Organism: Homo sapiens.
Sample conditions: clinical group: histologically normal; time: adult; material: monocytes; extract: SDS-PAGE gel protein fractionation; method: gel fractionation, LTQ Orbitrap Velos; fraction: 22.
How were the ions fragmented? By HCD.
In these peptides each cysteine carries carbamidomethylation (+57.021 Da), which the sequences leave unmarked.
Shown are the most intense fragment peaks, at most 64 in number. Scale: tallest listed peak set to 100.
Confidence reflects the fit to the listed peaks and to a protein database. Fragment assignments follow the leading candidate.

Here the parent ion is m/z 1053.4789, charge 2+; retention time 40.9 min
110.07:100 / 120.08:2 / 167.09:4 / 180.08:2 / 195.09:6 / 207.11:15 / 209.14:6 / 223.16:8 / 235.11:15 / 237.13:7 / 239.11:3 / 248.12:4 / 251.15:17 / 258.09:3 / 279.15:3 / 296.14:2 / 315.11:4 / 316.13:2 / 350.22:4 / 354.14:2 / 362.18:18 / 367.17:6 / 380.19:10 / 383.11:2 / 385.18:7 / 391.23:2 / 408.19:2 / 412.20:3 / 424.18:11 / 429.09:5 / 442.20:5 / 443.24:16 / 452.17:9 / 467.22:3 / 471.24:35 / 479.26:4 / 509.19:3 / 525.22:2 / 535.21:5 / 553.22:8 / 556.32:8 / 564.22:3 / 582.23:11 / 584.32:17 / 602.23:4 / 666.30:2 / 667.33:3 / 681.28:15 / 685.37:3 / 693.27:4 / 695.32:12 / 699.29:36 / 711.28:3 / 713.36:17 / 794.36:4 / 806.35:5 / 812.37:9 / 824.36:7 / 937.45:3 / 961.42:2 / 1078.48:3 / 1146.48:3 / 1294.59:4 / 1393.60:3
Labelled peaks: 248.12 -> y2 +TQ, 385.18 -> y3 +H, 442.20 -> y4 +G, 602.23 -> y5 +C, 699.29 -> y6 +P, 812.37 -> y7 +L, 1078.48 -> y9 +HE, 1393.60 -> y12 +PMS, 235.11 -> b2 +SF, 471.24 -> b4 +VH, 584.32 -> b5 +L, 713.36 -> b6 +E, 1294.59 -> b11, 367.17 -> y3-H2O, 681.28 -> y6-H2O, 794.36 -> y7-H2O, 207.11 -> a2, 443.24 -> a4, 556.32 -> a5, 685.37 -> a6, 167.09 -> internal GH-CO, 195.09 -> internal GH, 209.14 -> internal VH-CO, 223.16 -> internal HL-CO, 237.13 -> internal VH, 239.11 -> internal HT, 251.15 -> internal HL, 258.09 -> internal PC, 296.14 -> internal GHT, 315.11 -> internal PCG, 316.13 -> internal PMS, 350.22 -> internal VHL, 354.14 -> internal SHE, 362.18 -> internal HLE-H2O, 380.19 -> internal HLE, 452.17 -> internal PCGH, 467.22 -> internal SHEL, 479.26 -> internal VHLE, 553.22 -> internal PCGHT, 582.23 -> internal PMSHE, 695.32 -> internal PMSHEL, 110.07 -> Imm-H, 120.08 -> Imm-F
Match: SFVHLEPMSHELPCGHTQ
Estimated confidence: 99%
Close rivals: none close
Chemical formula: C91H136N26O28S2
Calculated monoisotopic mass: 2104.9459 Da
Mass error: -1.2 ppm
Share of listed intensity explained: 86%
Cleavages seen: 11 of 17
Protein match: Alpha-2-macroglobulin (A2M, P01023)
Residues: 457-474
Species: Homo sapiens
Measured neutral mass: 2104.943 Da